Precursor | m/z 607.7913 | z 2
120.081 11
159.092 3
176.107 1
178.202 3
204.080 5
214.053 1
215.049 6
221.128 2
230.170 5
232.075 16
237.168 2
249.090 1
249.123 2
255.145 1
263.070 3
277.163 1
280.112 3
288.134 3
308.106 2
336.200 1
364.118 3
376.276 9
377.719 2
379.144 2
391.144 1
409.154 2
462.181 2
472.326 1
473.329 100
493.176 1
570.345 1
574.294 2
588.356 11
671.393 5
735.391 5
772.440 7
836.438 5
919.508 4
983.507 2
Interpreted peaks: {"y1": 376.276, "y2": 473.329, "y3": 588.356, "y4": 735.391, "y5": 836.438, "y6": 983.507, "b2": 232.075, "b3": 379.144, "y3-H2O": 570.345, "y4-CH4SO": 671.393, "y5-CH4SO": 772.440, "y6-CH4SO": 919.508, "b4-H2O": 462.181, "a2": 204.080, "internal FT-CO": 221.128, "internal TM[+15.9949]": 249.090, "internal FT": 249.123, "internal M[+15.9949]D": 263.070, "internal C[+57.0215]F-CO": 280.112, "internal C[+57.0215]F": 308.106, "internal TM[+15.9949]D": 364.118, "internal C[+57.0215]FT-H2O": 391.144, "internal C[+57.0215]FT": 409.154, "imm F": 120.081, "whole tag": 230.170}
Call: AC[+57.0215]FTM[+15.9949]DPK[+229.1629] (prob. 0.99)
Matched intensity: 88%
Species: Mus musculus

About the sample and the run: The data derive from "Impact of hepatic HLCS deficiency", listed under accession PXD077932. organism=Mus musculus. Proteins were cut into peptides with trypsin. Precursors were fragmented using HCD; instrument: Orbitrap Fusion Lumos.